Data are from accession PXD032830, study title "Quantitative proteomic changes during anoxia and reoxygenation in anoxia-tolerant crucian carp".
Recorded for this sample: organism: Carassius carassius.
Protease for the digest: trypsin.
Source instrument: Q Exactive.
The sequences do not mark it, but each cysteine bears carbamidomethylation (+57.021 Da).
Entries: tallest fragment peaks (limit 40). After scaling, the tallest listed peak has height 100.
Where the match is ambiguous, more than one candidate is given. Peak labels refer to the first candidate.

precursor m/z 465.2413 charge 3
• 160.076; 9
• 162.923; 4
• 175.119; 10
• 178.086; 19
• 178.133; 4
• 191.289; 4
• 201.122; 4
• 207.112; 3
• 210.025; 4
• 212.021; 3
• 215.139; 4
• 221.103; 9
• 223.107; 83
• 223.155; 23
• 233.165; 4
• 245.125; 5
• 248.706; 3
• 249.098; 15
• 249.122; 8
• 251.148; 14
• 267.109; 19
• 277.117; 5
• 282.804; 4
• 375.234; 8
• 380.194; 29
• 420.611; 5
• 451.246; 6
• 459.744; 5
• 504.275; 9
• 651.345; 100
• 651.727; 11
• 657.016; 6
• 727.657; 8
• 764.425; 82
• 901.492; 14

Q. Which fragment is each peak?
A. 175.119 y1 +R; 375.234 y3 +IS; 504.275 y4 +E; 651.345 y5 +F; 764.425 y6 +I; 901.492 y7 +H; 451.246 y7^2+; 245.125 y2-NH3; 223.107 a2; 201.122 int(IS); 223.155 int(HI-CO); 249.098 int(EH-H2O); 249.122 int(FE-CO); 251.148 int(HI); 267.109 int(EH); 277.117 int(FE); 380.194 int(IEH)

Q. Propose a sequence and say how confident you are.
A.
1. SYIEHIFEISR | 99%